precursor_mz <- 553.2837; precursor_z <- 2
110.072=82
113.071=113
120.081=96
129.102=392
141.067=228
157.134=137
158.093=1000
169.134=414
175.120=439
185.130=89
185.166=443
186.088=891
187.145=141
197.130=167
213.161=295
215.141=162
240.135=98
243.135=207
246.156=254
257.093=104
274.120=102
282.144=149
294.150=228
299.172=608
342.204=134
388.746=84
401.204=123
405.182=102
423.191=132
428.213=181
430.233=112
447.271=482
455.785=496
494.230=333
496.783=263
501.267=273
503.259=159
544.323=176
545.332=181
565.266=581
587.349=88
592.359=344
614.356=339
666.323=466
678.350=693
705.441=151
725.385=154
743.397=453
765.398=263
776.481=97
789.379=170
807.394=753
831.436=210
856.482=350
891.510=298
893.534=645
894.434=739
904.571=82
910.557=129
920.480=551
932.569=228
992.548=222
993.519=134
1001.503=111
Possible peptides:
1. NALELAAEM(ox)K: confident, 99%
Modifications: oxidation on M9
Elemental formula: C46H80N12O17S
Calculated monoisotopic mass: 1104.5485 Da
Error: +3.9 ppm
Explained intensity: 45%
Order not shown by the fragments: N1-A2, M9-K10
Explained peaks:
mz,ion
129.102,y1-H2O
158.093,a2
186.088,b2
282.144,b3-NH3
294.150,y2
299.172,b3
405.182,y3-H2O
423.191,y3
428.213,b4
430.233,y4-CH4SO
494.230,y4
501.267,y5-CH4SO
565.266,y5
614.356,y6-CH4SO
678.350,y6
743.397,y7-CH4SO
789.379,y7-H2O
807.394,y7
856.482,y8-CH4SO
920.480,y8

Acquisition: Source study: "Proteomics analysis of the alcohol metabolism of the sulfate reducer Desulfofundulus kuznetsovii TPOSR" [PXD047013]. Biological source: Desulfofundulus sp. TPOSR. Conditions of this sample: strain: TPOSR (DSM 110707); genome: GCF_011393055.1; material: cells; treatment: lactate (20 mM) as electron donor; time: mid-exponential phase. Digestion was done with trypsin. Instrument used: Orbitrap Exploris 480. Fragmentation used: HCD.